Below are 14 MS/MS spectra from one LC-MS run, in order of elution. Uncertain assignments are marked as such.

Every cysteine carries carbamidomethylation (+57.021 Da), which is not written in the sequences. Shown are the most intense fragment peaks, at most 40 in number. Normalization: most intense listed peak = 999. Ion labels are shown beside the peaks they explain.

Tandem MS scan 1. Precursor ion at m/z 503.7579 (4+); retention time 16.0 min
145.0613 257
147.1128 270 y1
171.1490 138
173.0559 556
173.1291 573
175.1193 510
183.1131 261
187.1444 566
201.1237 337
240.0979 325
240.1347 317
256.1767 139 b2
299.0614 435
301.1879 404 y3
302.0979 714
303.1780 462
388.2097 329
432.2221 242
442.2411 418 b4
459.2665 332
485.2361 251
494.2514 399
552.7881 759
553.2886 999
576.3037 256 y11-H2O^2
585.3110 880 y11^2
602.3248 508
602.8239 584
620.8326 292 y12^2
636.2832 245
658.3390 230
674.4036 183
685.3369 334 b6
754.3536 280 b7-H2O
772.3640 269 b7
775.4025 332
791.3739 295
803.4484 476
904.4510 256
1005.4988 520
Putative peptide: RVGEQDSAPTQEKPTSPGK
Estimated probability: 0.90
Next best: nothing close
Modifications: none
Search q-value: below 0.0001

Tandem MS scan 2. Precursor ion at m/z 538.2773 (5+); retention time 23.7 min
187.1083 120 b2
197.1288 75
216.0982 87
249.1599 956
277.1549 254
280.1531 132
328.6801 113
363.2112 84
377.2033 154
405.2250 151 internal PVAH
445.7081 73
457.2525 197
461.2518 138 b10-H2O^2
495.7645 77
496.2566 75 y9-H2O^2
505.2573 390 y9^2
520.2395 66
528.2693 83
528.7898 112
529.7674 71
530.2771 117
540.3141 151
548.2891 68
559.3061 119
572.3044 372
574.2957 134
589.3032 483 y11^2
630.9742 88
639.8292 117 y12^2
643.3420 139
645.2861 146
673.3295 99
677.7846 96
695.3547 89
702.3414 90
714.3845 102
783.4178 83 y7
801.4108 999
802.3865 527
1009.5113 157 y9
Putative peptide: SVPVAHPGPPPASSQTPAPEHDKAANK
Estimated probability: 0.60
Next best: nothing close

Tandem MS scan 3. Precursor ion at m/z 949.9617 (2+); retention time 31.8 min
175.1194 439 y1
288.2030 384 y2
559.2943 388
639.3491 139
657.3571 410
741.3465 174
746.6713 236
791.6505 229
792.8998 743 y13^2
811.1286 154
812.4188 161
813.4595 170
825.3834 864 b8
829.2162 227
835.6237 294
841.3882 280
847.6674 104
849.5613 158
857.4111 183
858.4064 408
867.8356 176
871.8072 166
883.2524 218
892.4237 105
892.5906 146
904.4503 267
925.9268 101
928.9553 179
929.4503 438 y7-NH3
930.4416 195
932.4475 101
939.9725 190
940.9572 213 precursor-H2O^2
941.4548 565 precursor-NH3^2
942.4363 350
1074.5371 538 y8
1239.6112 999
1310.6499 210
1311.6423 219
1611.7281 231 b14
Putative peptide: GQEPARADQLCQQELR
Estimated probability: 0.90
Next best: nothing close
Modifications: only the fixed ones
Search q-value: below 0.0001
Likely co-fragmented peptide: IKTDGAAPNVAPSDVGGGGGR, charge 2, m/z 948.49; its peaks: y7 559.29, b7 657.36, y10 858.41, y14 1239.61, y15 1310.65

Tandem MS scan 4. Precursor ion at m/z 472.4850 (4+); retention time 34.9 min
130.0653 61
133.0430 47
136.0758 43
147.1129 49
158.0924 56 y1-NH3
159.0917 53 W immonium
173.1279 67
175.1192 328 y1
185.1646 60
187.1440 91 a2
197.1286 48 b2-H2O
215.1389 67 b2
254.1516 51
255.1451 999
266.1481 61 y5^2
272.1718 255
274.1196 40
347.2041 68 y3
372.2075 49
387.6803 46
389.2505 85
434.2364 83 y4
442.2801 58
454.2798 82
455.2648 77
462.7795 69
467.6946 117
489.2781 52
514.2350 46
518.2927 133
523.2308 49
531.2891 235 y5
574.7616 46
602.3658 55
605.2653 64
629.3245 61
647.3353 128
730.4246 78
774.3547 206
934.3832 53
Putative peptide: LTNHAEFKDWNPSTAR
Estimated probability: 0.90
Next best: nothing close
Modifications: none
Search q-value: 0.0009

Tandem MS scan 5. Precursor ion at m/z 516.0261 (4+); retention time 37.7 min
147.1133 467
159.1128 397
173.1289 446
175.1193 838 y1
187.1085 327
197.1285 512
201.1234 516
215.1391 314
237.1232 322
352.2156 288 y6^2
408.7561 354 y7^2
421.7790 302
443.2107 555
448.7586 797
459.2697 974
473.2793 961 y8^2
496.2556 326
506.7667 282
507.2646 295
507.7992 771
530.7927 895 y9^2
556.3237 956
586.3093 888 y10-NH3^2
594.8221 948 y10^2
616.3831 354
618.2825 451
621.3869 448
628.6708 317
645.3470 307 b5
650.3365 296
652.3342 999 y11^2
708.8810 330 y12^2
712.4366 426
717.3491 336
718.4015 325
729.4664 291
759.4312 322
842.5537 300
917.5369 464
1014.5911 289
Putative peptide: LKQQM[+15.9949]LDQDELLASTRR
Estimated probability: 0.99
Next best: nothing close
Modifications: oxidation on M5
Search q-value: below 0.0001

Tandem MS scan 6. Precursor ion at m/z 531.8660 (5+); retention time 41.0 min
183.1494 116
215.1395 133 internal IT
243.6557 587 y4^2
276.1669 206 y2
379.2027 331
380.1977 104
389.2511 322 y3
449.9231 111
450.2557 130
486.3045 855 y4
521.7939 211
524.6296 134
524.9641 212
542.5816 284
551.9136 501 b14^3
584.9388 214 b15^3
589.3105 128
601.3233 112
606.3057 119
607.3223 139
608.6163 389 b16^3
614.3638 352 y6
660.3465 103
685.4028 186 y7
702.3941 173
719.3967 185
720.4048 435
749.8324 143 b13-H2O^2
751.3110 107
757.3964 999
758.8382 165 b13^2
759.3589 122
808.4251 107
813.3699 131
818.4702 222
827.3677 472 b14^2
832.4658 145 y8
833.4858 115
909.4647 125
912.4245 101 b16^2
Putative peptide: CTYRPAM[+15.9949]EGPHTVHVAFAGAPITR
Estimated probability: 0.90
Next best: nothing close
Modifications: oxidation on M7
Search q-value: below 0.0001
Likely co-fragmented peptide: ELHINLIPNKQDR, charge 3, m/z 530.63; its peaks: b5 607.32, y5 660.35, b6 720.40, y6 757.40, b7 833.49

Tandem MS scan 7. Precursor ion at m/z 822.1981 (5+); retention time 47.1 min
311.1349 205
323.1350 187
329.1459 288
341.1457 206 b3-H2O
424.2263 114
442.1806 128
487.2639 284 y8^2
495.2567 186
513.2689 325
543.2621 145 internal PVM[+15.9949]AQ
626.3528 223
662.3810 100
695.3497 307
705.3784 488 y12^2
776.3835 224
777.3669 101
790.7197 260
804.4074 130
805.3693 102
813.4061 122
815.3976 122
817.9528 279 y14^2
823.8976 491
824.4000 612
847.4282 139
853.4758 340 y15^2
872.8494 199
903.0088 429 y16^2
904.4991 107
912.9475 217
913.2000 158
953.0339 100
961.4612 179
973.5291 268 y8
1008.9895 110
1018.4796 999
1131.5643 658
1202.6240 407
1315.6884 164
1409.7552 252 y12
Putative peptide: ETQTPVM[+15.9949]AQPKEDEEEDDDVVAPKPPIEPEEEKTLK
Estimated probability: 0.60
Next best: nothing close

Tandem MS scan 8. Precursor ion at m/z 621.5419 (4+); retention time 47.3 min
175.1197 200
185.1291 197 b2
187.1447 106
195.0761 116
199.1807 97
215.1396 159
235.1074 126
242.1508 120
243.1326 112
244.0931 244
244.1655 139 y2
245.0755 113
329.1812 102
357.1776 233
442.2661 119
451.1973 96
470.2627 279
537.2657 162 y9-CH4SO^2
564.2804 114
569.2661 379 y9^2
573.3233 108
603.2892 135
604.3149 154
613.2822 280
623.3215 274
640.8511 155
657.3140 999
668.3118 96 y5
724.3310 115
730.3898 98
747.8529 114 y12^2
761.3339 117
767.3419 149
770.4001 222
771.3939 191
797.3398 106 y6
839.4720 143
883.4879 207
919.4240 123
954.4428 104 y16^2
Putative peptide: ALEDFADNIKNDPDKEYNM[+15.9949]PK
Estimated probability: 0.90
Next best: nothing close
Modifications: oxidation on M19
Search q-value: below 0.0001
Likely co-fragmented peptide: GGEILIPCQPR, charge 2, m/z 620.33; its peaks: y1 175.12, b3 244.09, b4 357.18, b5 470.26, y5 657.31, y6 770.40, y7 883.49

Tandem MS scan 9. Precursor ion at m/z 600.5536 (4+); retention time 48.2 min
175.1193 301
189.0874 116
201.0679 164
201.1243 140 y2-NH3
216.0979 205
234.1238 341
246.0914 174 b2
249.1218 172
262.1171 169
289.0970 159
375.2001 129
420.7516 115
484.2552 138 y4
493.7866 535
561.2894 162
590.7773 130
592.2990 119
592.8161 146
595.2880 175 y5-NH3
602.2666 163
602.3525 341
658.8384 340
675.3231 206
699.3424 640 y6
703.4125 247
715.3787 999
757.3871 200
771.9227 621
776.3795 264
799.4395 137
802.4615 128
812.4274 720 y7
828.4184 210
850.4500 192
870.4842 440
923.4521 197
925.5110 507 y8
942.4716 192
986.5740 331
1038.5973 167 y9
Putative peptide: MNASERELAACQLLISQHEAK
Estimated probability: 0.90
Next best: nothing close
Modifications: only the fixed ones
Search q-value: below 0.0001

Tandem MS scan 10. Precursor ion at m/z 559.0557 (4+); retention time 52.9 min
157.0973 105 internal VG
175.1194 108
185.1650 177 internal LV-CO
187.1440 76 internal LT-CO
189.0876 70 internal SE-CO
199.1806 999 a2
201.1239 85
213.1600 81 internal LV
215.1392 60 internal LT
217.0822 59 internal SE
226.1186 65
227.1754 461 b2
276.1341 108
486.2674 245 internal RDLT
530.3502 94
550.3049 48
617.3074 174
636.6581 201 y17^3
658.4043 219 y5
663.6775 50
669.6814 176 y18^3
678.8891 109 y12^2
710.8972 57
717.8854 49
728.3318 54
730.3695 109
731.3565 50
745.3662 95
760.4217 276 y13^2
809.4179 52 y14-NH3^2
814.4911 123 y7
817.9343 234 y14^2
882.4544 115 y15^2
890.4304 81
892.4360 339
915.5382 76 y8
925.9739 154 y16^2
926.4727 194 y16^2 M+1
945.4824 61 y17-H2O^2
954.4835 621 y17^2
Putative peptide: LLVGSEDYGRDLTGVQNLRK
Estimated probability: 0.99
Next best: nothing close
Modifications: none
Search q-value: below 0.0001

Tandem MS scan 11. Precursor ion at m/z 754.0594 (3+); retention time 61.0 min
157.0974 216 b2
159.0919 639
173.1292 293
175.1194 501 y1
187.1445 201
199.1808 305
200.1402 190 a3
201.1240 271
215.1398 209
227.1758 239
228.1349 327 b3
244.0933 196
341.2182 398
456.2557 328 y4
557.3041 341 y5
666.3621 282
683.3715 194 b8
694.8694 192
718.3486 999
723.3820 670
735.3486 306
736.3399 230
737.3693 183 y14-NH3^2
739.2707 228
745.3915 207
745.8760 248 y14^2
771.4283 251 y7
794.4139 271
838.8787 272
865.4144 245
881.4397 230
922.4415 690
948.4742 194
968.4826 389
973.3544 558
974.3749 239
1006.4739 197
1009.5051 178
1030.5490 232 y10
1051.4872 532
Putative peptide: GVASSPAISFGQQSTATLTPSPR
Estimated probability: 0.90
Next best: nothing close
Modifications: none
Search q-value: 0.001

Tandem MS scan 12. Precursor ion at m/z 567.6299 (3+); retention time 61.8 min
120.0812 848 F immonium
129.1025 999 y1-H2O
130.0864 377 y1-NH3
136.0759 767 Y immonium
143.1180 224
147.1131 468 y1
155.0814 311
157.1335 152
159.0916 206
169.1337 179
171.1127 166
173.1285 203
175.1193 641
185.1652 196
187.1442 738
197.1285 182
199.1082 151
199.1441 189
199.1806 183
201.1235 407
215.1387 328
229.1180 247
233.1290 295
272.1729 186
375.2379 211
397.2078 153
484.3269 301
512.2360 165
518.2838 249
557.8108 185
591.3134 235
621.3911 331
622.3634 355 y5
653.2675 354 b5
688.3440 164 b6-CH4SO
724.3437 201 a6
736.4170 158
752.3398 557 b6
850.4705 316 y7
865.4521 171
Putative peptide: M[+15.9949]RYEGVVDIFQTVK
Estimated probability: 0.90
Next best: nothing close
Modifications: oxidation on M1
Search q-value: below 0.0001

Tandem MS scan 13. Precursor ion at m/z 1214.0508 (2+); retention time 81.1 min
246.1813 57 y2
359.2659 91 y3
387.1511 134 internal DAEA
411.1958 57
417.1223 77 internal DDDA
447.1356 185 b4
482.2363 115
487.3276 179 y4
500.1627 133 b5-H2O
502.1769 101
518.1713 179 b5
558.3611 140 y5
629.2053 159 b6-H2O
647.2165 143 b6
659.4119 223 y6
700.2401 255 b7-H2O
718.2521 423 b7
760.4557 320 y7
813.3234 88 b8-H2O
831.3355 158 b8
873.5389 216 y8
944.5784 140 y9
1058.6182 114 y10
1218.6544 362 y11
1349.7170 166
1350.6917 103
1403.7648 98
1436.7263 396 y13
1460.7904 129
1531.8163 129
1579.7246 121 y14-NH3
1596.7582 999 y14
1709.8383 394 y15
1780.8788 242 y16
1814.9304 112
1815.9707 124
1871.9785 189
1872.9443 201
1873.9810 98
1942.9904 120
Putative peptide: TDDDAEAICSMCNALTTAQIVK
Estimated probability: 0.99
Next best: nothing close
Modifications: only the fixed ones
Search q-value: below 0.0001

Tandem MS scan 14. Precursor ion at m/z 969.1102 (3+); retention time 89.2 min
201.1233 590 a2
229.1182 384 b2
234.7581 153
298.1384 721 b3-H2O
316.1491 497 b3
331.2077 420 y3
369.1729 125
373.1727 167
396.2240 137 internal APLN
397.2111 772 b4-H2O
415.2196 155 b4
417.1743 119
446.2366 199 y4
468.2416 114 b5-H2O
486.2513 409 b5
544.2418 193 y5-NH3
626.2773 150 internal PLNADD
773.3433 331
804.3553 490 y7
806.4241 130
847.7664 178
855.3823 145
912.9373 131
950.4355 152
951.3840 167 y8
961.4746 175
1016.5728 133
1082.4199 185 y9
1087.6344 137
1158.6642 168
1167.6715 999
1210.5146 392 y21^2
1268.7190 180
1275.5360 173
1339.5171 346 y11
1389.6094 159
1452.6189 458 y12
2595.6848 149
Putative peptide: DISVAPLNADDQTLLEQMM[+15.9949]DQDDGVR
Estimated probability: 0.90
Next best: nothing close
Modifications: oxidation on M19
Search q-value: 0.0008

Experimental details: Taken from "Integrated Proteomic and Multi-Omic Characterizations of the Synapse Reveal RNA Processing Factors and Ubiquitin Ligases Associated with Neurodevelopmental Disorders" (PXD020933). The study covers Homo sapiens and Mus musculus. Sample details: strain: hiPSC-derived induced neurons; material: induced neurons; time: 3 weeks; extract: postsynaptic density fraction. Proteins were subjected to digestion with trypsin. The peptide ions were fragmented by HCD; the mass spectrometer was Q Exactive.